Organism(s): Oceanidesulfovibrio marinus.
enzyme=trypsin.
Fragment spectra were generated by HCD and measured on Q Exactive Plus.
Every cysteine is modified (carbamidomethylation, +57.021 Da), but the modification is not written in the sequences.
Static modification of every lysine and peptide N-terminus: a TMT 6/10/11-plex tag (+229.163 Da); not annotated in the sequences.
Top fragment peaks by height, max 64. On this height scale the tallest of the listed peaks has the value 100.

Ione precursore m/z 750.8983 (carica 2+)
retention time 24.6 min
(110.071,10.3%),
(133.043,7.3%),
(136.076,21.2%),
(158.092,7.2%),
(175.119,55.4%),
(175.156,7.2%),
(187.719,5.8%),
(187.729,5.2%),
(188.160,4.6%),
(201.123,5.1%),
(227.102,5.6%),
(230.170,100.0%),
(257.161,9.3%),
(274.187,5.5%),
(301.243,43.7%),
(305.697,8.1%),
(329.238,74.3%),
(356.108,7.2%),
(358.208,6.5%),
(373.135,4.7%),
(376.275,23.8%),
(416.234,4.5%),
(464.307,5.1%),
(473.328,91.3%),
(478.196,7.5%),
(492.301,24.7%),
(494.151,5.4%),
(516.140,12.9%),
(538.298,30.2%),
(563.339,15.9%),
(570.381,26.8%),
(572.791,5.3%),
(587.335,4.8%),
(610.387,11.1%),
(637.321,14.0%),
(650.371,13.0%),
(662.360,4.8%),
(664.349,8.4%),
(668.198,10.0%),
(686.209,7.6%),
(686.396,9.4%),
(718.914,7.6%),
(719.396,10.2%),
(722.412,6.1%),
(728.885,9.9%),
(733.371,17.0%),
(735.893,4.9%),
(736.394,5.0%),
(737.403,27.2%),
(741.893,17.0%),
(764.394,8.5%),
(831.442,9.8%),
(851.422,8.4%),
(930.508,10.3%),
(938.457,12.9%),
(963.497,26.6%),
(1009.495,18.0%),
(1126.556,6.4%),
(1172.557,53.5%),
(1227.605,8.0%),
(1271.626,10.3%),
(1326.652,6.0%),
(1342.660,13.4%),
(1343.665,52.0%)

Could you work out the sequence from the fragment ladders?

The 2+ precursor ion, m/z 750.8983, has neutral mass 1499.782 Da.

The y-ion series, read from the C-terminus, with a start of 19.018 (water plus a proton):
y1 175.119: +156.101 = R
y2 274.187: +99.068 = V
y4 538.298: +264.111 = a gap that may be T + Y (this step gives no order)
y6 764.394: +226.096 = a gap that may be E + P (this step gives no order)
y7 851.422: +87.028 = S
y8 938.457: +87.035 = S
y9 1009.495: +71.038 = A
y10 1172.557: +163.062 = Y
Interval from the last y ion to the full peptide (MH+): 328.23 = V with the terminal +229.16

b series (read from the N-terminus; start 1.007, a proton):
b1 329.238: +328.231 = V with the terminal +229.16
b2 492.301: +163.063 = Y
b3 563.339: +71.038 = A
b4 650.371: +87.032 = S
b5 737.403: +87.032 = S
b7 963.497: +226.094 = a gap that may be E + P (this step gives no order)
b8 1126.556: +163.059 = Y
b9 1227.605: +101.049 = T
MH+ less water exceeds the last b ion by 255.17, corresponding to a gap that may be R + V (this step gives no order)

That gives VYASS[gap 226.094]YTVR; these steps do not settle the rest.

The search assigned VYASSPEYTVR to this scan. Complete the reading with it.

Gap 226.094 -> PE (226.095)
The peptide's calculated mass is 1499.782 Da.

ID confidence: confident, 99%
Ions assigned:
175.119 y1
274.187 y2
538.298 y4
764.394 y6
851.422 y7
938.457 y8
1009.495 y9
1172.557 y10
329.238 b1
492.301 b2
563.339 b3
650.371 b4
737.403 b5
963.497 b7
1126.556 b8
1227.605 b9
158.092 y1-17
257.161 y2-17
358.208 y3-17
719.396 b5-18
301.243 a1
464.307 a2
741.893 parent-18^2
201.123 int. TV
227.102 int. PE
136.076 immonium Y
230.170 cleaved tag